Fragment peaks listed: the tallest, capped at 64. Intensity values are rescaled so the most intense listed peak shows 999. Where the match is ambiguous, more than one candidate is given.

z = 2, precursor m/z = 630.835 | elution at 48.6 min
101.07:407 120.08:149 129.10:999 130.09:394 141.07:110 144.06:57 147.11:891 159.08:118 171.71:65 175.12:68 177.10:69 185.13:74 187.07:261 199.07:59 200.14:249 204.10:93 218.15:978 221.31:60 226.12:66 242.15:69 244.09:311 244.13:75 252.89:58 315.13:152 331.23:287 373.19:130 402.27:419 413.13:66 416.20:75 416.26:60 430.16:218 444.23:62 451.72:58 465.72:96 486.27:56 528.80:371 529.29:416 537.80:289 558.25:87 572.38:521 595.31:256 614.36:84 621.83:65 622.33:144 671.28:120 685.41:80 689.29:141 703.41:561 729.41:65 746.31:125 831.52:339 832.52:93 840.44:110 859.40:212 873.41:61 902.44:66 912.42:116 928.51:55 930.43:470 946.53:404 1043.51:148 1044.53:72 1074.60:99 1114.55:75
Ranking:
1. ADQDKMGIALAK | high
PTMs: none | Formula: C53H93N15O18S | Share of listed intensity explained: 87% | Cleavages seen: 11 of 11 | Source protein: Elongation factor G (fusA, A0ABN3ZF15) | Residues: 417-428 | Organism: Bacillus atrophaeus | Residues whose order the peaks leave open: none
Interpreted peaks: {"Q immonium": 101.07, "y1-H2O": 129.10, "y1-NH3": 130.09, "y1": 147.11, "a2": 159.08, "IA internal": 185.13, "b2": 187.07, "y2-H2O": 200.14, "y2": 218.15, "GIA internal": 242.15, "DQ internal": 244.09, "DK internal": 244.13, "b3": 315.13, "y3": 331.23, "MGIA internal": 373.19, "y4": 402.27, "b4-NH3": 413.13, "y8++": 416.26, "b4": 430.16, "b9++": 465.72, "y10-H2O++": 528.80, "y10-NH3++": 529.29, "y10++": 537.80, "b5": 558.25, "y6": 572.38, "y11++": 595.31, "prec-H2O++": 621.83, "prec-NH3++": 622.33, "b6-H2O": 671.28, "b6": 689.29, "y7": 703.41, "b7": 746.31, "y8": 831.52, "b8": 859.40, "a9": 902.44, "b9-H2O": 912.42, "y9-H2O": 928.51, "b9": 930.43, "y9": 946.53, "b10": 1043.51, "y10": 1074.60, "b11": 1114.55}

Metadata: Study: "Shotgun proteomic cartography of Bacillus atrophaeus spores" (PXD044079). The sample comes from Bacillus atrophaeus ATCC 9372. Enzyme used for proteolysis: trypsin. Instrument: Q Exactive HF.